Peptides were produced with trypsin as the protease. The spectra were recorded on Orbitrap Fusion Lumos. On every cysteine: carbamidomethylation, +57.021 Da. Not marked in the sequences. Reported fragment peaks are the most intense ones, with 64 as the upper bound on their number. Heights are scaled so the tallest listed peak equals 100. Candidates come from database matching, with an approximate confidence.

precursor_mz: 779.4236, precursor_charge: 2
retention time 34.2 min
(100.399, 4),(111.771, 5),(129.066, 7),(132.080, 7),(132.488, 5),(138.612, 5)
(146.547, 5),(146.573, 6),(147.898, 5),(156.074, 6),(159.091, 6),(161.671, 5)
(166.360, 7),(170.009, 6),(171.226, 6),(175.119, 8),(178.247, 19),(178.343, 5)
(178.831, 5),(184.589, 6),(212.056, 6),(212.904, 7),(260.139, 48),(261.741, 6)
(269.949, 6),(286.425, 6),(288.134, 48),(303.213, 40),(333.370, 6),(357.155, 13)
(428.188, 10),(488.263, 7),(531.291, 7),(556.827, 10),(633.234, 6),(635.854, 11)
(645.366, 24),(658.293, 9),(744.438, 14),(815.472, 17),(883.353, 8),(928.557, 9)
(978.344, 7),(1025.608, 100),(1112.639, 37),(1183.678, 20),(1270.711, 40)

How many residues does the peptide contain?
Number of residues: 15.

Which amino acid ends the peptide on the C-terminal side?
Arginine (R).

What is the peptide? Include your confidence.
TWSASPIAVGAVDKR (firm, 99%)

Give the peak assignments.
y10+ at 1025.608, a2+ at 260.139, b2+ at 288.134, y13+ at 1270.711, y2+ at 303.213, y11+ at 1112.639, y6+ at 645.366, y12+ at 1183.678, y8+ at 815.472, y7+ at 744.438, b3-H2O+ at 357.155, y13++ at 635.854, y11++ at 556.827, b4-H2O+ at 428.188, y9+ at 928.557, y1+ at 175.119, internal GA at 129.066, immonium W at 159.091

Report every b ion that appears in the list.
b2.

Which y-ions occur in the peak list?
y1, y2, y6, y7, y8, y9, y10, y11, y12 and y13.

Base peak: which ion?
The ion observed at m/z 1025.608 is y10+. It represents the last 10 residues (PIAVGAVDKR), charge 1+.